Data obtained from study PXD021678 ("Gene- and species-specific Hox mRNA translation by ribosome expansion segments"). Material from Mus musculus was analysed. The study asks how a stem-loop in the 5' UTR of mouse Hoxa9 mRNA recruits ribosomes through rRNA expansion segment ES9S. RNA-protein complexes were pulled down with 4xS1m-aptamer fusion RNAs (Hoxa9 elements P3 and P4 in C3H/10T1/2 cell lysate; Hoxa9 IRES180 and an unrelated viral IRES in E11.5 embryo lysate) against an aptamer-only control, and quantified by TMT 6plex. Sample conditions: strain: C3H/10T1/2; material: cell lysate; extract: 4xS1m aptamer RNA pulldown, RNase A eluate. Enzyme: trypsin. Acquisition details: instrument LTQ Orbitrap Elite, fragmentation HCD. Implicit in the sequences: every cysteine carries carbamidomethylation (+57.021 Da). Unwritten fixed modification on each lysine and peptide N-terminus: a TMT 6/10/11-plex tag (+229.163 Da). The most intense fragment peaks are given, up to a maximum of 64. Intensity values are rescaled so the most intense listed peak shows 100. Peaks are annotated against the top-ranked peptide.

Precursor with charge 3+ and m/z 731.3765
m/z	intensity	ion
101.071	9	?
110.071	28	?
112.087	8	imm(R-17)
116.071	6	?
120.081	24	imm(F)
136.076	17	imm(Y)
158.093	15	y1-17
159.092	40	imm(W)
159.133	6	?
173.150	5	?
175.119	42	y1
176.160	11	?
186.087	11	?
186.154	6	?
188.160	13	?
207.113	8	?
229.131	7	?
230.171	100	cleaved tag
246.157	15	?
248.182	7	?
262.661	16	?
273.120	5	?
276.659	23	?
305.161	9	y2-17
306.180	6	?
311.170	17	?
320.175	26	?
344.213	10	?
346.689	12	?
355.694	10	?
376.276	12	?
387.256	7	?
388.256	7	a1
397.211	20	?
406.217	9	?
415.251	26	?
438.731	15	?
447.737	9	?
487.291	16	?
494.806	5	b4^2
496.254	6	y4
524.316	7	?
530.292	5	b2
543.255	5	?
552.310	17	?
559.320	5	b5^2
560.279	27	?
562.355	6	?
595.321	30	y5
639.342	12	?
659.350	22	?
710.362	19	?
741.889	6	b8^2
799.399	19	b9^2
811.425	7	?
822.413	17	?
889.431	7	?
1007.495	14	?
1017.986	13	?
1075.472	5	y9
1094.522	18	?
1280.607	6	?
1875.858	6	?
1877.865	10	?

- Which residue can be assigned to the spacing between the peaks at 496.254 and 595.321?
  The interval measures 99.067 and matches valine (V), residue mass 99.068.

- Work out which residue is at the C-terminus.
  It is arginine (R).

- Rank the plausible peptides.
  * WNTKESYDDVSSFR | 99%
Apparently also in the isolation window: NAHSATTWSGQYVGGAEAR (3+, m/z 731.36): 246.157 is y2; 415.251 is b2; 552.310 is b3; 560.279 is y6; 639.342 is b4; 659.350 is y7; 811.425 is b6; 822.413 is y8; 1007.495 is y10; 1094.522 is y11; 1280.607 is y12